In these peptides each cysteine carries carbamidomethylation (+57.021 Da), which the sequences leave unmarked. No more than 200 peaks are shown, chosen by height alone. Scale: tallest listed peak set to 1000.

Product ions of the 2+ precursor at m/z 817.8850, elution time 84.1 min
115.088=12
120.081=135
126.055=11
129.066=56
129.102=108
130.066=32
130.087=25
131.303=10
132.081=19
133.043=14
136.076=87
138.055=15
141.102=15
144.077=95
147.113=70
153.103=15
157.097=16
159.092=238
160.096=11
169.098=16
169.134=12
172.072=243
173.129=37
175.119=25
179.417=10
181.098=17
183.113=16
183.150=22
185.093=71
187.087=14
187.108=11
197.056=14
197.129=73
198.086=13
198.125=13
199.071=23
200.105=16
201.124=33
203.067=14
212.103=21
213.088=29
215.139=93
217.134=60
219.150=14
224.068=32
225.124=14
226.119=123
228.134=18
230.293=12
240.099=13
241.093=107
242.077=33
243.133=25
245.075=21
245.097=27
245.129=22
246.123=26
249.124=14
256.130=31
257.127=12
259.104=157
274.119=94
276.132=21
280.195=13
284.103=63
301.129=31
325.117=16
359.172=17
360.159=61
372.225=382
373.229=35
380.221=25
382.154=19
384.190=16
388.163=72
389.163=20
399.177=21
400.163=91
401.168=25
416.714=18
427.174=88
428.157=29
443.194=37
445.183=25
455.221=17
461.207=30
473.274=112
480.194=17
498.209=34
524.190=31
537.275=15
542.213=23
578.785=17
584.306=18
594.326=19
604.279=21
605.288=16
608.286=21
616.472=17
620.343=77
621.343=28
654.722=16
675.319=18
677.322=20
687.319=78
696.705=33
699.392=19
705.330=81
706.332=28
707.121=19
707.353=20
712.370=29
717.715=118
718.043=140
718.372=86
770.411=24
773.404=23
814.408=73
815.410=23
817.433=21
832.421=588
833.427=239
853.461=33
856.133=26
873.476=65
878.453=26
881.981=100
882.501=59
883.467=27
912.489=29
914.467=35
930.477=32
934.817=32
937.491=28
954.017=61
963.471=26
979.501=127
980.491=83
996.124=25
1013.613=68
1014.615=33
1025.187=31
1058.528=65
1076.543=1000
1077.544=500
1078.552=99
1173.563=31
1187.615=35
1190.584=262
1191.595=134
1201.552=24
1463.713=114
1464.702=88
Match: (+43.01)-QSWNPFPDFTPQK
Certainty: near certain
PTMs: carbamylation on the N-terminus
Elemental formula: C76H103N19O22
Theoretical neutral mass: 1633.7525 Da
Mass error: +1.8 ppm
Matched intensity: 64%
Protein's organism: Homo sapiens
Precursor neutral mass: 1633.755 Da
Explained peaks:
y1 147.113
y3 372.225
y4 473.274
y5 620.343
y7 832.421
y7++ 416.714
y9 1076.543
y10 1190.584
y12 1463.713
b1 172.072
b2 259.104
b3 445.183
y1-H2O 129.102
y1-NH3 130.087
y7-H2O 814.408
y9-H2O 1058.528
y10-NH3 1173.563
b2-H2O 241.093
b2-NH3 242.077
b3-H2O 427.174
b3-NH3 428.157
a1 144.077
internal PD-CO 185.093
internal PQ-CO 198.125
internal NP 212.103
internal PD 213.088
internal PF-CO 217.134
internal PQ 226.119
internal PF 245.129
internal SW-CO 246.123
internal FT 249.124
internal SW 274.119
internal WN 301.129
internal NPF 359.172
internal FPD 360.159
internal SWN 388.163
internal PDFT 461.207
internal PFPDF 604.279
internal PFPDFT 705.330
Imm-F 120.081
Imm-W 159.092
Imm-W isotope 160.096
y3 isotope 373.229
internal SWN isotope 389.163
y5 isotope 621.343
internal PFPDFT isotope 706.332
y7-H2O isotope 815.410
y7 isotope 833.427
y9 isotope 1077.544
y9 2nd isotope 1078.552
y10 isotope 1191.595

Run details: Taxonomy: Homo sapiens. Sample details: strain: U2OS; treatment: untreated; time: 0 h; extract: His10-SUMO-2 conjugate purification (denaturing). The protein sample was treated with trypsin for digestion. The fragments were produced by HCD.